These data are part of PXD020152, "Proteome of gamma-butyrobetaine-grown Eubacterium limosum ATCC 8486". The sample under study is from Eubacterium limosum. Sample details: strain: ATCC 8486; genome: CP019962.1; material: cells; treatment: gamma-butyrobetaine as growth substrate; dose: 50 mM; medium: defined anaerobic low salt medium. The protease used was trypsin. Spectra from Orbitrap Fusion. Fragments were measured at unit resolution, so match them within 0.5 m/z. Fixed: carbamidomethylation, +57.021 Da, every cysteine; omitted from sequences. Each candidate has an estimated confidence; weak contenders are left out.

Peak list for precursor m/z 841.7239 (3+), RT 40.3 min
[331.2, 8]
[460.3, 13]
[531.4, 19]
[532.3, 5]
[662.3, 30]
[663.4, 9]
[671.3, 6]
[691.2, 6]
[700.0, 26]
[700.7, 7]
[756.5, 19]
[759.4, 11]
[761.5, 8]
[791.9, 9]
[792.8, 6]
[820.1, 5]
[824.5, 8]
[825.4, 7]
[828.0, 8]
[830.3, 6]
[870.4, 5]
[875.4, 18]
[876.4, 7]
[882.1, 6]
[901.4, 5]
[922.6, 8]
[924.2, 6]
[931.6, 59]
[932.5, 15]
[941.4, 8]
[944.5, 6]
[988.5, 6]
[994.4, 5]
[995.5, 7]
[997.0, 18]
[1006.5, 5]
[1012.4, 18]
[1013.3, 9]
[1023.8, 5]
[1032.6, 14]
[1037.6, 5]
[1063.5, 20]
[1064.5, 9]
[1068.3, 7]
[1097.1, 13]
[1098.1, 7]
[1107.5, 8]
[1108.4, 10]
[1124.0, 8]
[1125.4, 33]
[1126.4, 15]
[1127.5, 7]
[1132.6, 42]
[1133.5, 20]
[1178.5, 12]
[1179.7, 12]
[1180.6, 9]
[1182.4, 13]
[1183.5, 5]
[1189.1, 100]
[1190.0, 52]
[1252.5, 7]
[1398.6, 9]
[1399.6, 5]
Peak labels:
| m/z | ion |
|---|---|
| 331.2 | y3 |
| 460.3 | y4 |
| 531.4 | y5 |
| 662.3 | y6 |
| 663.4 | y6 isotope |
| 671.3 | y12 2+ |
| 700.0 | y13 2+ |
| 756.5 | y14 2+ |
| 759.4 | b15 2+ |
| 761.5 | y7 |
| 791.9 | y15 2+ |
| 870.4 | b8 |
| 875.4 | y8 |
| 876.4 | y8 isotope |
| 901.4 | y17 2+ |
| 931.6 | b18 2+ |
| 941.4 | b9 |
| 944.5 | y18 2+ |
| 994.4 | b10-H2O |
| 995.5 | b10-NH3 |
| 997.0 | b19 2+ |
| 1006.5 | y9 |
| 1012.4 | b10 |
| 1013.3 | b10 isotope |
| 1032.6 | b20 2+ |
| 1063.5 | y10 |
| 1064.5 | y10 isotope |
| 1097.1 | b21 2+ |
| 1107.5 | b11-H2O |
| 1108.4 | b11-NH3 |
| 1125.4 | b11 |
| 1126.4 | b11 isotope |
| 1132.6 | b22 2+ |
| 1178.5 | y11 |
| 1182.4 | b12 |
| 1183.5 | b12 isotope |
| 1189.1 | b23 2+ |
| 1398.6 | y13 |
| 1399.6 | y13 isotope |
ID: YSEAANSFAALGYDGMNVMAEAIK
Confidence: secure, 99%
Close rivals: none
Modifications: none
Share of listed intensity explained: 73%
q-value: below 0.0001
Order not shown by the fragments: Y1-N6